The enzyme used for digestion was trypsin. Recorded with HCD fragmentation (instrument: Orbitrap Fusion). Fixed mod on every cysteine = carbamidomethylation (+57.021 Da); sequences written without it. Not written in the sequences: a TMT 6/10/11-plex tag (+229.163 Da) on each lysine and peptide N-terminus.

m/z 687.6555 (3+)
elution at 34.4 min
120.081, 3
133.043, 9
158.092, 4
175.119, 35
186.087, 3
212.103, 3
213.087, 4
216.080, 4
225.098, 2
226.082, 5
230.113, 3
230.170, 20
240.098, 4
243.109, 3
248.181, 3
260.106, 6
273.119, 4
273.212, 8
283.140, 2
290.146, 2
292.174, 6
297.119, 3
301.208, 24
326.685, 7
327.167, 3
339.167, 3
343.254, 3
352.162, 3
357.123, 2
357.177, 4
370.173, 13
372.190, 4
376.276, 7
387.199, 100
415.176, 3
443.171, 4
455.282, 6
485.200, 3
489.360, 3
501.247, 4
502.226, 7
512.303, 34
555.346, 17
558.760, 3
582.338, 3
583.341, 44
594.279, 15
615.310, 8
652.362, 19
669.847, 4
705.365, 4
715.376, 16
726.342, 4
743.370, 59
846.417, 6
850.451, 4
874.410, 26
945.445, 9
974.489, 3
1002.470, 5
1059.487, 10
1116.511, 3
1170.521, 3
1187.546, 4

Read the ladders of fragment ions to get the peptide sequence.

Charge 3+ and m/z 687.6555 put the neutral mass of the precursor at 2059.945 Da.

The y ladder begins at 19.018 (water plus a proton) and is read from the C-terminus:
y1 175.119: +156.101 = R
y2 290.146: +115.027 = D
y3 387.199: +97.053 = P
y4 502.226: +115.027 = D
y5 615.310: +113.084 = L/I
y? 945.445: +330.135 = a stretch of undetermined residues
y? 1059.487: +114.042 = N
The whole peptide (MH+) lies 1001.46 above the last y ion, matching a stretch of undetermined residues

b ions, from the N-terminus, starting at a proton (1.007):
b1 301.208: +300.201 = A with the terminal +229.16
b3 455.282: +154.074 = a gap that may be G + P (this step gives no order)
b4 512.303: +57.021 = G
b5 583.341: +71.038 = A
b6 743.370: +160.029 = C(+57.02)
b7 874.410: +131.040 = M
b8 1002.470: +128.060 = Q
b9 1116.511: +114.041 = N
b10 1187.546: +71.035 = A

Joining the ladders at b 1187.546 and y 615.310: 259.10 = a gap that may be C(+57.02) + V, or M + Q (this step gives no order)

These singly charged ions give only part of the sequence: A<gap 154.074>GACMQNA<gap 259.10>LDPDR. I and L are not distinguished.

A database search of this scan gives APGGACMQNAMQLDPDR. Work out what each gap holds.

PG accounts for the 154.074 gap (calc. 154.074).
MQ accounts for the 259.10 gap (calc. 259.099).
Its calculated mass is 2059.944 Da, and the precursor gives 2059.945.

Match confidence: 0.99
Peak assignments:
175.12: y1
290.15: y2
387.20: y3
502.23: y4
615.31: y5
372.19: y6++
945.45: y8
1059.49: y9
594.28: y10++
301.21: b1
455.28: b3
512.30: b4
583.34: b5
743.37: b6
874.41: b7
1002.47: b8
1116.51: b9
1187.55: b10
158.09: y1-NH3
273.12: y2-NH3
370.17: y3-NH3
485.20: y4-NH3
726.34: y6-NH3
1170.52: b10-NH3
273.21: a1
555.35: a5
715.38: a6
846.42: a7
186.09: int(NA)
212.10: int(PGG)
213.09: int(DP)
243.11: int(QN)
260.11: int(MQ)
283.14: int(PGGA)
357.18: int(QLD)
443.17: int(PGGAC)
133.04: immonium C(cam)
230.17: whole tag